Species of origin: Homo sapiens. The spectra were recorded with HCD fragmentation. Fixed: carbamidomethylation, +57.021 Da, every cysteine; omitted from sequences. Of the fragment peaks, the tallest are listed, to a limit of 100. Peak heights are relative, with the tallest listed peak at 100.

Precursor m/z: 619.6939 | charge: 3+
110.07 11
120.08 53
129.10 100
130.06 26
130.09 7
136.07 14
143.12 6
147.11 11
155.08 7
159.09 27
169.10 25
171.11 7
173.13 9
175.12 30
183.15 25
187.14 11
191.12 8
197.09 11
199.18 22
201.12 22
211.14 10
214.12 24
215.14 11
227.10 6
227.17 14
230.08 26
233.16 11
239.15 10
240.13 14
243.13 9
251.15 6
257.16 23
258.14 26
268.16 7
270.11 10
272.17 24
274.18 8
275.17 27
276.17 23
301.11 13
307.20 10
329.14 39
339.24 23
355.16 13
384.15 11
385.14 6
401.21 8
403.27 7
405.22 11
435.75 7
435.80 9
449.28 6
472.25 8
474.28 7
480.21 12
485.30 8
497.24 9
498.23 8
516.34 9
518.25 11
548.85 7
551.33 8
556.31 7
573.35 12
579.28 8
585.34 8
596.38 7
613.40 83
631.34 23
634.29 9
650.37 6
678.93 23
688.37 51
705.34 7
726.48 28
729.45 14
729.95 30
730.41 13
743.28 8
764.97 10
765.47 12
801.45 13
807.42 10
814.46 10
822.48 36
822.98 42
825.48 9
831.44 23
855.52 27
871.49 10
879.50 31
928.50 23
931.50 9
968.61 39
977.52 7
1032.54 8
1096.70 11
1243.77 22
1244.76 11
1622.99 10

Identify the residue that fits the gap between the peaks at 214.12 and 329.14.
The spacing of 115.02 matches aspartate (D), whose residue mass is 115.03.

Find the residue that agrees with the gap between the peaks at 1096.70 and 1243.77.
Subtraction gives 147.07, which matches the residue mass of phenylalanine (F) (147.07).

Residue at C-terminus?
The residue is lysine (K).

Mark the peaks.
y1 +K = 147.11, y2 +Q = 275.17, y3 +K = 403.27, y4 +L = 516.34, y5 +P = 613.40, y5^2 = 307.20, y6 +L = 726.48, y7 +E = 855.52, y8 +L = 968.61, y9 +K = 1096.70, y9^2 = 548.85, y10 +F = 1243.77, y11^2 +I = 678.93, y12^2 +T = 729.45, y13^2 +A = 764.97, y14^2 +D = 822.48, y15^2 +N = 879.50, b2 +VN = 214.12, b3 +D = 329.14, y1-18 = 129.10, y1-17 = 130.09, y2-18 = 257.16, y2-17 = 258.14, y5-17 = 596.38, b2-17 = 197.09, internal NDA = 301.11, internal PLK = 339.24, F immonium = 120.08, y13^2 iso1 = 765.47, y14^2 iso1 = 822.98

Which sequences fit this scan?
VNDATIFKLELPLKQK
ID confidence: 0.99
Alternative assignments: nothing close

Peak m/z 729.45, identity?
m/z 729.45 is y12^2: the last 12 residues (TIFKLELPLKQK), charge 2+.

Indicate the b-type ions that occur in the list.
b2 and b3.

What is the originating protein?
Cullin-5 (CUL5, Q93034), residues 377 to 392.

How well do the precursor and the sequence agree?
With a calculated m/z of 619.6997, the error comes to -9.3 ppm.